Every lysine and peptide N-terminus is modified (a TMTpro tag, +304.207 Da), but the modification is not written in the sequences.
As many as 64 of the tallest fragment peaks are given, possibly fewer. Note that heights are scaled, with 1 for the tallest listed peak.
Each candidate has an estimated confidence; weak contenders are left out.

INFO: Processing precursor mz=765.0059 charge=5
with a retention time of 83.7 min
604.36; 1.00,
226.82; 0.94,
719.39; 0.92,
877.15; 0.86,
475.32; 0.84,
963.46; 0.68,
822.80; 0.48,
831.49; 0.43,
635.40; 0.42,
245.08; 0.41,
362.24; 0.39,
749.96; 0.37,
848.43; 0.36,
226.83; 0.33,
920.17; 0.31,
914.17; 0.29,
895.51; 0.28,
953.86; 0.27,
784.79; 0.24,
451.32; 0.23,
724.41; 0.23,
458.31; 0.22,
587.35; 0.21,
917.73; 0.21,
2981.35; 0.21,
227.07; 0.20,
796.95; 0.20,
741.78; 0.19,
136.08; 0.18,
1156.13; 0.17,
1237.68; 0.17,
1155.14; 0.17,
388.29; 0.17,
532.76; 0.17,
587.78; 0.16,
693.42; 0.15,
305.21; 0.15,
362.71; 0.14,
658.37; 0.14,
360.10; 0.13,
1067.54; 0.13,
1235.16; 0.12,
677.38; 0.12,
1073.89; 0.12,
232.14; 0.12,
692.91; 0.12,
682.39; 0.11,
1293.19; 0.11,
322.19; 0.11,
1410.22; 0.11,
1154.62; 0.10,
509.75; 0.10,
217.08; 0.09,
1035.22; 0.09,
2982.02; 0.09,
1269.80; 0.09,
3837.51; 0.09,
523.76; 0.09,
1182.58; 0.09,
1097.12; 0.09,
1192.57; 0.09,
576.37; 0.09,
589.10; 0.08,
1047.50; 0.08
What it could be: {"GLEDEDTQYDEKEYIDKIHELIGR": "99%"}
Modifications: only the fixed ones
Molecular formula: C150[13C]21H269N35[15N]6O56
Calculated monoisotopic mass: 3819.9988 Da
Precursor error: -1.5 ppm
Matched intensity: 56%
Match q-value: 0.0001
Protein: RNA polymerase sigma factor SigA (rpoD, Q6MR57)
Residues: 186-209
Observed mass: 3819.993 Da
Peak labels: y2 (232.14), y4 (458.31), y5 (587.35), y6 (724.41), y6(2+) (362.71), y8 (1269.80), y8(2+) (635.40), y9(2+) (692.91), y12(2+) (895.51), y15(3+) (822.80), y16(3+) (877.15), b1 (362.24), b2 (475.32), b3 (604.36), b4 (719.39), b5 (848.43), b6 (963.46), b8 (1192.57), a3 (576.37), int(DT) (217.08), int(ED-H2O) (227.07), int(ED) (245.08), int(DED) (360.10), int(DEK) (677.38), immonium Y (136.08), whole tag (305.21), y9(2+) isotope (693.42)

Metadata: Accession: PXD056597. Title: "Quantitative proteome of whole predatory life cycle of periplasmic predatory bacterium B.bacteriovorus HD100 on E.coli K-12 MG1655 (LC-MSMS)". Sample: Bdellovibrio bacteriovorus HD100. Sample conditions: strain: HD100 and K-12 MG1655; material: cell pellet; genotype: wild type; medium: Ca/HEPES buffer. Peptides were generated by digestion with trypsin. The instrument was Orbitrap Fusion Lumos.